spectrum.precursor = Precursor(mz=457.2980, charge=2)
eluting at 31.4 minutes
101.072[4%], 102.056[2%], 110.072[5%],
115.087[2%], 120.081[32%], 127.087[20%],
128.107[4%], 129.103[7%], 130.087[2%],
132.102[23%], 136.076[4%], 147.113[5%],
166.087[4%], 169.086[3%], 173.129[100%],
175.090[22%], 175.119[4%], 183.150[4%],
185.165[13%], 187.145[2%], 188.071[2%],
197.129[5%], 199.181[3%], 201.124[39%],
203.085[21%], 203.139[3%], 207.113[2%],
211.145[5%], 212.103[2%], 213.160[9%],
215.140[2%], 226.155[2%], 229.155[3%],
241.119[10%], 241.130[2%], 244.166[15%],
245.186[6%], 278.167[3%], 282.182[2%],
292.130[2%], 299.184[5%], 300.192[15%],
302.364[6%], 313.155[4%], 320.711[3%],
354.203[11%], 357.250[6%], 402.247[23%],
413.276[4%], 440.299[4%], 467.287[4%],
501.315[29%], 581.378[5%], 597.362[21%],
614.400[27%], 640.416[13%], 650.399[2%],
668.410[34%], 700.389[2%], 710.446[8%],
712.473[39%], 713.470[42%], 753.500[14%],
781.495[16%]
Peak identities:
* 175.119 = y1
* 402.247 = y4
* 501.315 = y5
* 614.400 = y6
* 713.470 = y7
* 201.124 = b2
* 300.192 = b3
* 413.276 = b4
* 282.182 = b3-H2O
* 173.129 = a2
* 185.165 = internal-IV-CO
* 213.160 = internal-IV
Peptide: SIVLVGIGR
ID confidence: 0.98
Calculated monoisotopic mass: 912.5757 Da
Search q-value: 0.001
Precursor neutral mass: 912.581 Da

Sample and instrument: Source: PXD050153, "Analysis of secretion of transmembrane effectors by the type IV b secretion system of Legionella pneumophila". The sample material stems from Legionella pneumophila. Protease: trypsin. The spectra come from Q Exactive, and fragmentation was by HCD.